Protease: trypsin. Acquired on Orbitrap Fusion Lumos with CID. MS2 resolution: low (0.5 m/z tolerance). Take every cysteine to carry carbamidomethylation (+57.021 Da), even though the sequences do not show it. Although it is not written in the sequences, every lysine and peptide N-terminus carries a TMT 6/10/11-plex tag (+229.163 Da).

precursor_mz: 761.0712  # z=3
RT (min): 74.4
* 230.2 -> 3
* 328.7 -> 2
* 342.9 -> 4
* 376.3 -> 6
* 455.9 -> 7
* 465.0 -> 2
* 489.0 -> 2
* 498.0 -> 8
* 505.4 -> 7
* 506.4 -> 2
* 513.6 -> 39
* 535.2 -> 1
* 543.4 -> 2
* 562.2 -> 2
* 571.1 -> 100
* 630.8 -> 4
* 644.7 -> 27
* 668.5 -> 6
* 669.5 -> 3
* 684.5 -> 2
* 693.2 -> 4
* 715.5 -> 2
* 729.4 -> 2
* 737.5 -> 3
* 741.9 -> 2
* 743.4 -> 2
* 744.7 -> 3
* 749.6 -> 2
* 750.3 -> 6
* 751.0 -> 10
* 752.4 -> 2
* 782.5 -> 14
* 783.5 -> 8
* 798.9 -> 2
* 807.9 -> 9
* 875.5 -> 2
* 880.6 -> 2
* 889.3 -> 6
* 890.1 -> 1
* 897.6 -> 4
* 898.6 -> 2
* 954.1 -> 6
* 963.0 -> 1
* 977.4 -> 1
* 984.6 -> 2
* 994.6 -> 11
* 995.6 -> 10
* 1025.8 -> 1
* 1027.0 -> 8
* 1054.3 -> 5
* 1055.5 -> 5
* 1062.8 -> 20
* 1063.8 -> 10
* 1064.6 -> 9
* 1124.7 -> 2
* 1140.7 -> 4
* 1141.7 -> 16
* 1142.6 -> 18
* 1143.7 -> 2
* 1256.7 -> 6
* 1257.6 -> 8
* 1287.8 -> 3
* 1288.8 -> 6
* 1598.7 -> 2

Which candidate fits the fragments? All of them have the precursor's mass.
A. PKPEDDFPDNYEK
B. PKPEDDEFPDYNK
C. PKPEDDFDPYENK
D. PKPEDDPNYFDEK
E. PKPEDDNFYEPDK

It is A, PKPEDDFPDNYEK.

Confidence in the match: 0.99
What each peak is: 342.9 b2^2; 376.3 y1; 455.9 b4^2; 498.0 y6^2; 505.4 y2; 506.4 y2+i; 513.6 b5^2; 571.1 b6^2; 644.7 b7^2; 668.5 y3; 669.5 y3+i; 693.2 b8^2; 782.5 y4; 783.5 y4+i; 897.6 y5; 898.6 y5+i; 994.6 y6; 1140.7 b6; 1141.7 y7; 1256.7 y8; 1287.8 b7